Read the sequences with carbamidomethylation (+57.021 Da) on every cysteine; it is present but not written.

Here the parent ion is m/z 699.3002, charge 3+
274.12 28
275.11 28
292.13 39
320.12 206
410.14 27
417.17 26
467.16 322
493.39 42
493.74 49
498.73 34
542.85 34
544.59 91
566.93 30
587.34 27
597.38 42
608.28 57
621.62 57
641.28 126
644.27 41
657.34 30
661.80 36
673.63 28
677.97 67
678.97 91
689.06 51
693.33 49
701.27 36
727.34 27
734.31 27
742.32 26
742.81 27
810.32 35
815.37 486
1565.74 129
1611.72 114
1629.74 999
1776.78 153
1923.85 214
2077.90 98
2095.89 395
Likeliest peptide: GDFM(ox)PM(ox)VANDGPHYGDNVK
Est. probability: 0.90
Competing matches: none close
Matched intensity: 76%; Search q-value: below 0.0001; Protein match: UPF0423 protein BruAb2_0820 (BruAb2_0820, Q577H1); Taxon: Brucella abortus
Labelled peaks: 292.13 = a3, 320.12 = b3, 410.14 = int(DFM(ox)), 467.16 = b4, 493.74 = y9++, 608.28 = y11++, 644.27 = int(PM(ox)VAND), 677.97 = prec-CH4SO+++, 693.33 = y13++, 810.32 = b7, 815.37 = y15++, 1565.74 = y15-CH4SO, 1611.72 = y15-H2O, 1629.74 = y15, 1776.78 = y16, 1923.85 = y17, 2095.89 = prec

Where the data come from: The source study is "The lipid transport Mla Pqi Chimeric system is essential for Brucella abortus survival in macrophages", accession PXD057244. Species sampled: Brucella abortus. Digestion: trypsin. MS used: timsTOF Pro.